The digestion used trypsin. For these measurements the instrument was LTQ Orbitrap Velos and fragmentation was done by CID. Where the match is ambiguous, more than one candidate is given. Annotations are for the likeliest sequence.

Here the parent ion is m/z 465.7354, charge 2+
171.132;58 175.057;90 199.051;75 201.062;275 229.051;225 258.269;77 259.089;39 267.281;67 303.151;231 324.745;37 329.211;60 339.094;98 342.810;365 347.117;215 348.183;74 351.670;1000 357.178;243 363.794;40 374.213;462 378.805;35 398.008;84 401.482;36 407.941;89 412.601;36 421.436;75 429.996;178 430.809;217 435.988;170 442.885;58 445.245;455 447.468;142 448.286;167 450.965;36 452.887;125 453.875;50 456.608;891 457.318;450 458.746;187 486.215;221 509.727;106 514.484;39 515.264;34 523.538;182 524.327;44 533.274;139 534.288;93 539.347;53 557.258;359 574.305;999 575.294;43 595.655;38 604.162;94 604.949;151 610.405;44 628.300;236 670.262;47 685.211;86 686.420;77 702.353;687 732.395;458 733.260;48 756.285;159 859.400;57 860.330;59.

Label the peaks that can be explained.
y(3) +AQR = 374.213 | y(4) +A = 445.245 | y(5) +E = 574.305 | y(6) +Q = 702.353 | y(6)++ = 351.670 | b(3) +DLQ = 357.178 | b(4) +E = 486.215 | b(5) +A = 557.258 | b(6) +A = 628.300

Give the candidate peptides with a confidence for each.
DLQEAAQR
Est. probability: 0.98